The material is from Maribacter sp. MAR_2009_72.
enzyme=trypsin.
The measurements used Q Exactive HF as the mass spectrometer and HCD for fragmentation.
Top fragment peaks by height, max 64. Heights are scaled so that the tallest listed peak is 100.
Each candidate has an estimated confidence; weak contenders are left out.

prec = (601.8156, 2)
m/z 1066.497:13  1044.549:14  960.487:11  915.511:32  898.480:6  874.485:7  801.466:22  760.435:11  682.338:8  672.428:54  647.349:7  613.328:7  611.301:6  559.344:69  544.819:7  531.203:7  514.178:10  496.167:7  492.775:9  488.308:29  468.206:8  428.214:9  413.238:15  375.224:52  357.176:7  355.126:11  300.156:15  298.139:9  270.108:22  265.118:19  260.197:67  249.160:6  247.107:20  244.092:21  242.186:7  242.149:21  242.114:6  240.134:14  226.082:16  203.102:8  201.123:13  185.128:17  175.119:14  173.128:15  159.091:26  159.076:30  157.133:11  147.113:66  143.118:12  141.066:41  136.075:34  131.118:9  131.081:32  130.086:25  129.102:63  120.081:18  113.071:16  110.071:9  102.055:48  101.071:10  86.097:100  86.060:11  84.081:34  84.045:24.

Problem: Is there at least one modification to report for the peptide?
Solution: No, none to report.

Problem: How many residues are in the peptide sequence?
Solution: 11 residues.

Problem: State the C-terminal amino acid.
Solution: K, that is, lysine.

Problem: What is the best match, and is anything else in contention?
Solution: GTENELAIDIK
Probability correct: 0.99
Alternative assignments: none

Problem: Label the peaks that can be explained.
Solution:
m/z 147.113: y1
m/z 260.197: y2
m/z 375.224: y3
m/z 488.308: y4
m/z 559.344: y5
m/z 672.428: y6
m/z 801.466: y7
m/z 915.511: y8
m/z 1044.549: y9
m/z 159.076: b2
m/z 531.203: b5
m/z 129.102: y1-H2O
m/z 130.086: y1-NH3
m/z 242.186: y2-H2O
m/z 898.480: y8-NH3
m/z 141.066: b2-H2O
m/z 270.108: b3-H2O
m/z 514.178: b5-NH3
m/z 131.081: a2
m/z 157.133: int(LA-CO)
m/z 185.128: int(LA)
m/z 226.082: int(EN-H2O)
m/z 244.092: int(EN)
m/z 300.156: int(AID)
m/z 357.176: int(NEL)
m/z 413.238: int(LAID)
m/z 428.214: int(NELA)
m/z 84.045: imm. E-H2O
m/z 84.081: imm. K-NH3
m/z 86.097: imm. L/I
m/z 102.055: imm. E

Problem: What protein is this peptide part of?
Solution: Citrate synthase (V1I91_00710, A0ABU7INM9, Maribacter cobaltidurans), residues 21 to 31.